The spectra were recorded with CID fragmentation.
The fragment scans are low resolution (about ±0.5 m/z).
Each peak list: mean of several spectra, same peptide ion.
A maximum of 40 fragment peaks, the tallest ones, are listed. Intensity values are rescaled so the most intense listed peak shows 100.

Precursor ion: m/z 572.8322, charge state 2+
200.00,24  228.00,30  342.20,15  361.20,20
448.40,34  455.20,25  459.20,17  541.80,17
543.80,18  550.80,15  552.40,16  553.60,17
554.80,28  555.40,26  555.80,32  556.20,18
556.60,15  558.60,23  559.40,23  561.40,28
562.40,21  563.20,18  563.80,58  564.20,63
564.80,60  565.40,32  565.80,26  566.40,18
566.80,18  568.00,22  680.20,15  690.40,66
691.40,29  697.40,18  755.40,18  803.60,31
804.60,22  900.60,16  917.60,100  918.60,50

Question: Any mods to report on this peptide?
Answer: The answer is no.

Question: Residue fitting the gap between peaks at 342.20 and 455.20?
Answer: Measured gap 113.00 versus residue mass 113.08: a match to leucine or isoleucine (L/I).

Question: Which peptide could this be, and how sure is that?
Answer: NLNLELSTLK
Confidence: 99%

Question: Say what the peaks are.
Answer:
y3	361.20
y4	448.40
y5	561.40
y6	690.40
y7	803.60
y8	917.60
y8^2+	459.20
b2	228.00
b3	342.20
b4	455.20
b6	697.40
y8-NH3	900.60
a2	200.00
p-H2O^2+	564.20
p-NH3^2+	564.80
y6 M+1	691.40
y8 M+1	918.60

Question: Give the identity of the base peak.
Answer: m/z 917.60 is due to y8, that is, the last 8 residues (NLELSTLK), charge 1+.

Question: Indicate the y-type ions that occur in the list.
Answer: y3, y4, y5, y6, y7 and y8.